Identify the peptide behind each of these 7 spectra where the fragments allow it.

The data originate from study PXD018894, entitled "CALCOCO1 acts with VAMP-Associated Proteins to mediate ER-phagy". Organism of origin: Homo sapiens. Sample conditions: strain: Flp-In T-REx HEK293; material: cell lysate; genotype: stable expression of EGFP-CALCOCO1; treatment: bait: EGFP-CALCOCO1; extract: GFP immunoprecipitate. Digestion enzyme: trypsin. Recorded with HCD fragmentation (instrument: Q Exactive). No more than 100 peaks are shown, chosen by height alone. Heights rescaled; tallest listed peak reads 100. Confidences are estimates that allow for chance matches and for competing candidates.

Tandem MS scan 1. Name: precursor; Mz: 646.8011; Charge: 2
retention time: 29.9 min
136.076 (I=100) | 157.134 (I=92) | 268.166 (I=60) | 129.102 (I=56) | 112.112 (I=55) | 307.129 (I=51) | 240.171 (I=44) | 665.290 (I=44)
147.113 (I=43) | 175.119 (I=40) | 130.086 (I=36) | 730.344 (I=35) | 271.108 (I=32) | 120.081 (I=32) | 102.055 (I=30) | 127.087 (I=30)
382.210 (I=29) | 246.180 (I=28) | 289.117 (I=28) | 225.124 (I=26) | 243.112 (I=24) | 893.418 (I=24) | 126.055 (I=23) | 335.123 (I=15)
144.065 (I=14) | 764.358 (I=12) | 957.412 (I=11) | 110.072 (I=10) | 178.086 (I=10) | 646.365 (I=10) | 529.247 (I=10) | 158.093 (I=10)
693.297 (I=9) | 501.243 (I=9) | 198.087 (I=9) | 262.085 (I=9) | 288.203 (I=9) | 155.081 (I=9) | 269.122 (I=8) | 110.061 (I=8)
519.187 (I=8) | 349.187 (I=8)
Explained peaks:
- y1+ +K, 147.113
- y2+ +V, 246.180
- y6+, 665.290
- y7+ +V, 764.358
- b2+ +[Delta:H(2)C(2)]-IQ, 268.166
- b3+ +N, 382.210
- b4+ +M[Oxidation], 529.247
- y1-H2O+, 129.102
- y1-NH3+, 130.086
- a1+, 112.112
- a2+, 240.171
First choice: [Delta:H(2)C(2)]-IQNM[Oxidation]VGSC[Carbamidomethyl]DVK [highly likely, 90%]
Modified residues: an acetaldehyde adduct on the N-terminus, oxidation on M4 and carbamidomethylation on C8 | Bonds covered: 6 of 10 | Taxon: Homo sapiens | Order not fixed by the main ion series: I1-Q2, G6-D9

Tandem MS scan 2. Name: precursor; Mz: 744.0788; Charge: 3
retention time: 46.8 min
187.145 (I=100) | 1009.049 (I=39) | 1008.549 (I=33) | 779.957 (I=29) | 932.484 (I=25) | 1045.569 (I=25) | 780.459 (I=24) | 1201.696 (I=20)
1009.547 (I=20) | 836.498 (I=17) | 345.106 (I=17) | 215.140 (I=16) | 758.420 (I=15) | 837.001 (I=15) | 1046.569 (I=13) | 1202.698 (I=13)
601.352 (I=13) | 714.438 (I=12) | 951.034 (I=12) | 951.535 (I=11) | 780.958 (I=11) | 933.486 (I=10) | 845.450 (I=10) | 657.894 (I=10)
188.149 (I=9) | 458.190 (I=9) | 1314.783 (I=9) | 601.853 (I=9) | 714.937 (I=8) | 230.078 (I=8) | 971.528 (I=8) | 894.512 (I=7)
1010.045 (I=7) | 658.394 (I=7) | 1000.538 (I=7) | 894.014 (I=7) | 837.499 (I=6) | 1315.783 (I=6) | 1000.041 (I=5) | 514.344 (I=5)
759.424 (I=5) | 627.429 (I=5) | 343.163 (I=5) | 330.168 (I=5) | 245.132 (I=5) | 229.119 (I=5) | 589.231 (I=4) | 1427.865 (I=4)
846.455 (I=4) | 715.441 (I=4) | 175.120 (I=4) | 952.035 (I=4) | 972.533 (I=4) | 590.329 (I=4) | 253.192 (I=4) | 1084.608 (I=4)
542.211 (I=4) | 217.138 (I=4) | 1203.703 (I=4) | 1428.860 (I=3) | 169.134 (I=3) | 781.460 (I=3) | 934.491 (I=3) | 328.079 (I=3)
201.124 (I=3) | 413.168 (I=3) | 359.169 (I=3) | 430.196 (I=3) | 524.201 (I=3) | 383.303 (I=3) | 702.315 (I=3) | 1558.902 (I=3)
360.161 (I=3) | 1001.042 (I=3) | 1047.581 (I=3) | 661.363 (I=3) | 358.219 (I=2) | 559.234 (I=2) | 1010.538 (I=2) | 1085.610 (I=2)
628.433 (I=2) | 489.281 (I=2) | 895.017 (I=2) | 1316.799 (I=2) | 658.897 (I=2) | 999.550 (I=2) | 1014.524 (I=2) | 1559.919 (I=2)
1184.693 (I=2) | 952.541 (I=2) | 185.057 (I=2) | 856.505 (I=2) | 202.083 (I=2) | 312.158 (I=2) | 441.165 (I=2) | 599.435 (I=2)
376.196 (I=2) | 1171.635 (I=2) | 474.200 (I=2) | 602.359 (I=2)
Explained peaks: nothing assigned
First choice: not identified

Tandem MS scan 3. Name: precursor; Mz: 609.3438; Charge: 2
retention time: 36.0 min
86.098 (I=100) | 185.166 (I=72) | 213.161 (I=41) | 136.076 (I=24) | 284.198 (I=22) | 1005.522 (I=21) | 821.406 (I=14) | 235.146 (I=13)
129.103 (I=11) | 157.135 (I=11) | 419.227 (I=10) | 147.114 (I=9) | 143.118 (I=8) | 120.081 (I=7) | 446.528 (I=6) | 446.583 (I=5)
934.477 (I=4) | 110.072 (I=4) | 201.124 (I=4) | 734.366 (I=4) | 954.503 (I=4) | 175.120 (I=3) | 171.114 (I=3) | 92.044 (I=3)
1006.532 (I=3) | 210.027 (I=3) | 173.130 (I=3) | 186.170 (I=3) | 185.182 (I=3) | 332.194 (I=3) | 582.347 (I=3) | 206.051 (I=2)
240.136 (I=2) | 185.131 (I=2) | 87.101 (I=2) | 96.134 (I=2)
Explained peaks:
- y1+ +K, 147.114
- y3+ +NA, 332.194
- y4+ +S, 419.227
- y7+ +S[Formyl]SL, 734.366
- y8+ +S, 821.406
- y9+ +L, 934.477
- y10+ +A, 1005.522
- b2+ +IV, 213.161
- b3+ +A, 284.198
- y1-H2O+, 129.103
- y2-NH3+, 201.124
- a2+, 185.166
- int(VA-CO), 143.118
- int(AL-CO), 157.135
- int(VA), 171.114
- int(AL), 185.131
- Imm-L/I, 86.098
- Imm-L/I M+1, 87.101
- a2+ M+1, 186.170
- y10+ M+1, 1006.532
First choice: IVALSS[Formyl]SLSNAK [about even, 45%] / IVALSSS[Formyl]LSNAK [about even, 45%] / anything else [less likely, 10%]
The peaks do not settle the modification site.
Taxon: Homo sapiens

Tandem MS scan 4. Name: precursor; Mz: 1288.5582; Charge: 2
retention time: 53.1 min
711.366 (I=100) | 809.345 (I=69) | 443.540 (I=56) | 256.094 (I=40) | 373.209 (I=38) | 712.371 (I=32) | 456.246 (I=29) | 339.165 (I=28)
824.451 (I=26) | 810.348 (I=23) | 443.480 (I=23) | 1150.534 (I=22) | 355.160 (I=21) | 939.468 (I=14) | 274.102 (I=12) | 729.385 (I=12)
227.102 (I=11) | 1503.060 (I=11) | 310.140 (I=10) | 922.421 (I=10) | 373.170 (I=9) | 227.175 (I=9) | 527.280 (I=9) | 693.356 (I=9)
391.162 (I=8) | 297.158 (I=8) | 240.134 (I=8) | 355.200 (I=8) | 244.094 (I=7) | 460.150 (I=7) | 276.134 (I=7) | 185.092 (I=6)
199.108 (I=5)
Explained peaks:
- y3+ +PEK, 373.209
- y7+, 809.345
- y8+ +I, 922.421
- y10+ +LD, 1150.534
- b3+ +DAS, 274.102
- b4+ +V, 373.170
- y3-H2O+, 355.200
- y4-H3PO4+, 456.246
- y5-H3PO4+, 527.280
- y7-H3PO4+, 711.366
- y8-H3PO4+, 824.451
- y9-H3PO4+, 939.468
- y13-H3PO4++, 693.356
- b3-H2O+, 256.094
- b4-H2O+, 355.160
- int(PS), 185.092
- int(PE-CO), 199.108
- int(PE), 227.102
- int(QD), 244.094
- int(FQ), 276.134
- int(FQD), 391.162
- y7-H3PO4+ M+1, 712.371
- y7+ M+1, 810.348
First choice: DASVFQDESNM[Oxidation]SVLDIPSAT[Phospho]PEK [highly likely, 90%]
Modified residues: oxidation on M11 and phosphorylation on T20 | Formula: C105H167N26O45PS | Bonds covered: 6 of 22 | Taxon: Homo sapiens | Order not fixed by the main ion series: D1-S3, F5-V13, L14-D15, P17-T20, P21-K23

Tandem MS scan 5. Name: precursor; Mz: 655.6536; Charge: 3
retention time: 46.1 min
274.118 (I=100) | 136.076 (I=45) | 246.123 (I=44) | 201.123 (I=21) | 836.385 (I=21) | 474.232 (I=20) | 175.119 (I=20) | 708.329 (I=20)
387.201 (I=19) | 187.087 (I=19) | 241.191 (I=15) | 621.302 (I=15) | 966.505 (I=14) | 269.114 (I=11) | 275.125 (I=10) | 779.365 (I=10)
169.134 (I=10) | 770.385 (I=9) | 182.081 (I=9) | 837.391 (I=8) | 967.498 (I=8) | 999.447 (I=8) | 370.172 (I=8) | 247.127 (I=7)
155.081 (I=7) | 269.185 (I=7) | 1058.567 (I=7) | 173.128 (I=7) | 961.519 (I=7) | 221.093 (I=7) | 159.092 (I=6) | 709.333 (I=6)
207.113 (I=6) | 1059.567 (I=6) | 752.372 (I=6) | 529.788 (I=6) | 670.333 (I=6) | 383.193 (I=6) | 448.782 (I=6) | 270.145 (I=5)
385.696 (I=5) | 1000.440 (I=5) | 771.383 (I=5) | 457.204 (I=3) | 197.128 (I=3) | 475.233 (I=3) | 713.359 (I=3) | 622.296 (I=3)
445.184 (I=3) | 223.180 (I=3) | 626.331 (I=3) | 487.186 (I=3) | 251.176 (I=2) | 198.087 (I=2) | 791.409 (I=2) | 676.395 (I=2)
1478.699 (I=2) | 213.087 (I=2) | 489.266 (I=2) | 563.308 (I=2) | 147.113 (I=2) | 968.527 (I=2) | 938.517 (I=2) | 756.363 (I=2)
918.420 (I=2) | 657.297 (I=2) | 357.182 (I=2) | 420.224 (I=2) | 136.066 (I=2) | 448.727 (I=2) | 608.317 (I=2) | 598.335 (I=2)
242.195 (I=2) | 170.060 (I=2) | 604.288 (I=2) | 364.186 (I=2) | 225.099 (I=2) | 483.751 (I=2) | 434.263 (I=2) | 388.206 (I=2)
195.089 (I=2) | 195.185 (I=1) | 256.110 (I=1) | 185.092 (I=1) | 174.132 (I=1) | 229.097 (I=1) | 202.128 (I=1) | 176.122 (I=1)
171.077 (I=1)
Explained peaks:
- y1+ +R, 175.119
- y3+ +PD, 387.201
- y4+ +S, 474.232
- y5+ +F, 621.302
- y6+ +S, 708.329
- y7+ +A, 779.365
- y8+ +G, 836.385
- y9+ +Y, 999.447
- b2+ +[Acetyl]-IL, 269.185
- b4+ +YG, 489.266
- b5+ +H, 626.331
- b6+ +S, 713.359
- b6++, 357.182
- b7+ +G, 770.385
- b7++, 385.696
- b9+ +PV, 966.505
- b9++, 483.751
- y3-NH3+, 370.172
- y4-NH3+, 457.204
- b2-H2O+, 251.176
- b5-H2O+, 608.317
- b7-H2O+, 752.372
- a2+, 241.191
- a5+, 598.335
- int(GP), 155.081
- int(PV-CO), 169.134
- int(SP), 185.092
- int(GH), 195.089
- int(PV), 197.128
- int(PD), 213.087
- int(YG), 221.093
- int(HS), 225.099
- int(YGHS), 445.184
- Imm-Y, 136.076
- y1+ M+1, 176.122
- a2+ M+1, 242.195
- y3+ M+1, 388.206
- y4+ M+1, 475.233
- y6+ M+1, 709.333
- b7+ M+1, 771.383
- y8+ M+1, 837.391
First choice: [Acetyl]-ILYGHSGPVYGASFSPDR [highly likely, 90%]
Modified residues: acetylation on the N-terminus | Formula: C90H129N23O27 | Bonds covered: 13 of 17 | Taxon: Homo sapiens | Order not fixed by the main ion series: I1-L2, Y3-G4, P8-V9, P16-D17

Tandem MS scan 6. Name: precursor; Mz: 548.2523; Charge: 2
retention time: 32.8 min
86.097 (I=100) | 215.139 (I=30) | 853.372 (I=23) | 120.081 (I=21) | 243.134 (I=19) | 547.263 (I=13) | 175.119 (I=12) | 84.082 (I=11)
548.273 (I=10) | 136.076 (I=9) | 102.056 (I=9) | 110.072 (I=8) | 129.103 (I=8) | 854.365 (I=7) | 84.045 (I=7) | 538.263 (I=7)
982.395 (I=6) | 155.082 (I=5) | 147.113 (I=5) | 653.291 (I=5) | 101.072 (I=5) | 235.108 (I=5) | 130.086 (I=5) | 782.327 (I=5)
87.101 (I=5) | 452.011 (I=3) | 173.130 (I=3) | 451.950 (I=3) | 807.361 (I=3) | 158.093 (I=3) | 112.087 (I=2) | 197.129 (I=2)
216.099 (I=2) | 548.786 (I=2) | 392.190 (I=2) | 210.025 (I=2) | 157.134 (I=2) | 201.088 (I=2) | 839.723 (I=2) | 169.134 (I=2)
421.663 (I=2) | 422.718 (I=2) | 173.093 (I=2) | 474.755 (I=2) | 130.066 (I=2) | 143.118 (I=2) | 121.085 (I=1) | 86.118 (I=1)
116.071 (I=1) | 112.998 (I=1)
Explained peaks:
- y1+ +R, 175.119
- y4+ +FTS[Formyl], 538.263
- y5+ +D, 653.291
- y6+ +E, 782.327
- y7+ +A, 853.372
- b2+ +IE, 243.134
- y1-NH3+, 158.093
- a2+, 215.139
- int(EA-CO), 173.093
- int(EA), 201.088
- Imm-E-H2O, 84.045
- Imm-L/I, 86.097
- Imm-E, 102.056
- Imm-R-NH3, 112.087
- Imm-F, 120.081
- Imm-L/I M+1, 87.101
- Imm-F M+1, 121.085
First choice: IEAEDFTS[Formyl]R [more likely than not, 65%] / IEAEDFT[Formyl]SR [less likely, 25%]
The peaks do not settle the modification site.
Taxon: Homo sapiens

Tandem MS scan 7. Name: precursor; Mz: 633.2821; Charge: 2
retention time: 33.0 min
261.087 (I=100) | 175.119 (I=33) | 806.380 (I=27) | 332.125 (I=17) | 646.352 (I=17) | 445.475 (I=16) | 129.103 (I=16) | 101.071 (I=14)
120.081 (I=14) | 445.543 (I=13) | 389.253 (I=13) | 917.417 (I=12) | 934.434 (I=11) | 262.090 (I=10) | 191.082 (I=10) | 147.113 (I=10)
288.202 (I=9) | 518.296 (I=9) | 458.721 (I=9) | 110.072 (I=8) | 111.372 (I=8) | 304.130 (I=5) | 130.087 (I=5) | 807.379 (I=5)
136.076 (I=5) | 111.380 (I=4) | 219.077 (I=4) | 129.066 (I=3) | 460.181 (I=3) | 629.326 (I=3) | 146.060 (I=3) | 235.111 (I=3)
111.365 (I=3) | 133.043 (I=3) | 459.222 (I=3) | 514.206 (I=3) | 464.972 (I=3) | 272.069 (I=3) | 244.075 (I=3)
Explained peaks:
- y1+ +R, 175.119
- y2+ +I, 288.202
- y3+ +T, 389.253
- y4+ +E, 518.296
- y5+ +Q, 646.352
- y6+ +C[Carbamidomethyl], 806.380
- y7+ +Q, 934.434
- b2+ +YN[Ammonia-loss], 261.087
- b3+ +A, 332.125
- b4+ +Q, 460.181
- y5-NH3+, 629.326
- y7-NH3+, 917.417
- y7-H2O++, 458.721
- a3+, 304.130
- Imm-Q, 101.071
- Imm-C(cam), 133.043
- Imm-Y, 136.076
- b2+ M+1, 262.090
- y7-H2O++ M+1, 459.222
- y6+ M+1, 807.379
First choice: YN[Ammonia-loss]AQC[Carbamidomethyl]QETIR [more likely than not, 75%] / anything else [less likely, 25%]